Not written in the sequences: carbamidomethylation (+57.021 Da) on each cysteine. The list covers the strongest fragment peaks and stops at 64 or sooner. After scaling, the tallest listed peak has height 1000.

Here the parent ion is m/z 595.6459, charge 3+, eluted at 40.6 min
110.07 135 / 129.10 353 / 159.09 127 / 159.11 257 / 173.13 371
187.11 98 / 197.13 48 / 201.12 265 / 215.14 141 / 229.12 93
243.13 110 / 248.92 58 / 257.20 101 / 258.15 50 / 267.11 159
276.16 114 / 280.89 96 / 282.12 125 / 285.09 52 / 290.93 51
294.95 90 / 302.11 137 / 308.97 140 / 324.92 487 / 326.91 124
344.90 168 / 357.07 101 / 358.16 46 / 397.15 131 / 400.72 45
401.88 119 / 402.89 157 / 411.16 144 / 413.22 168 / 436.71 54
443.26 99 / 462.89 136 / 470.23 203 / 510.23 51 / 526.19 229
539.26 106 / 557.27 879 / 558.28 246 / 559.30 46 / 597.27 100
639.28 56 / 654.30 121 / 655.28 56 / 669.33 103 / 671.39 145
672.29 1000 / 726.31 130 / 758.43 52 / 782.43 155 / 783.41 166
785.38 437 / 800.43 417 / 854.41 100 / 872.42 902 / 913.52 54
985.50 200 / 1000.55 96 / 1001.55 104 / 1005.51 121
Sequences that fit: {"KKWDLEISLDSGHEK": 0.70, "KKWN[Deamidated]LEISLDSGHEK": 0.20}
Neutral mass: 1783.916 Da
Peak assignments, taking the likeliest candidate: 110.07 imm H, 129.10 b2(2+), 159.09 imm W, 173.13 int IS-CO, 201.12 int IS, 215.14 int LE-CO, 229.12 int DL, 243.13 int LE, 257.20 b2, 258.15 y2-H2O, 267.11 int HE, 276.16 y2, 282.12 int SGH, 302.11 int WD, 358.16 int DLE, 397.15 int DSGH, 400.72 b6(2+), 411.16 int SGHE, 413.22 y3, 436.71 y8(2+), 470.23 y4, 539.26 y5-H2O, 557.27 y5, 654.30 y6-H2O, 671.39 b5, 672.29 y6, 782.43 b6-H2O, 783.41 b6-NH3, 785.38 y7, 800.43 b6, 854.41 y8-H2O, 872.42 y8, 913.52 b7, 985.50 y9, 1000.55 b8, 1001.55 b8 iso1

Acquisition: The sample originates from Homo sapiens. Digestion was done with trypsin. Precursor fragmentation: HCD.